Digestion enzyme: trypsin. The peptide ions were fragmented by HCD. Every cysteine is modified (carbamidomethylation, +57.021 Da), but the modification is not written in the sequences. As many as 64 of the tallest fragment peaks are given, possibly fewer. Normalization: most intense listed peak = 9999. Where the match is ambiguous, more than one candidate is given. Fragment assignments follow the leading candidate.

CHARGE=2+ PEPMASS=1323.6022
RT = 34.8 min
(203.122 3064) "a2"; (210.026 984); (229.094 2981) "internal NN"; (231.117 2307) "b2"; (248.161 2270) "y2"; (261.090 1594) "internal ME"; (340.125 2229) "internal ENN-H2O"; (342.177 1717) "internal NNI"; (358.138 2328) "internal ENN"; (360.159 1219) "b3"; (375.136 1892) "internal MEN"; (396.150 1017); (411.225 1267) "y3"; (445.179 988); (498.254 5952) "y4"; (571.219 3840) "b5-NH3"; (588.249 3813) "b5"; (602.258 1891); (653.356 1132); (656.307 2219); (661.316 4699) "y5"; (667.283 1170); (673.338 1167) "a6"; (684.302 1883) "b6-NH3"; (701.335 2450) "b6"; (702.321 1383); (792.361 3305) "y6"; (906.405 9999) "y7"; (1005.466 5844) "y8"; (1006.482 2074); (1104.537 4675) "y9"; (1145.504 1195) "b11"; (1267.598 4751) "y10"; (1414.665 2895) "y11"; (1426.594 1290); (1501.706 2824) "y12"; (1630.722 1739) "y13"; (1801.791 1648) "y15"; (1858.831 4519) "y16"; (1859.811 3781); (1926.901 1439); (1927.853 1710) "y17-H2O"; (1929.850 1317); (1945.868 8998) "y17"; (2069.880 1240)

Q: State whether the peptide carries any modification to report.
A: None to report.

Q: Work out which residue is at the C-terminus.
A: K (lysine).

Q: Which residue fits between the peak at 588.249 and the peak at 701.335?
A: gap=113.086; residue=leucine or isoleucine (L/I); residue mass=113.084

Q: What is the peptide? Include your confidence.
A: VMENNISGGNESFYVVNMYSYTK
Conf.: 99%
Lower-ranked matches: nothing close

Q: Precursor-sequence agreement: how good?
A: The mass error is +4.6 ppm, as the calculated m/z is 1323.5962.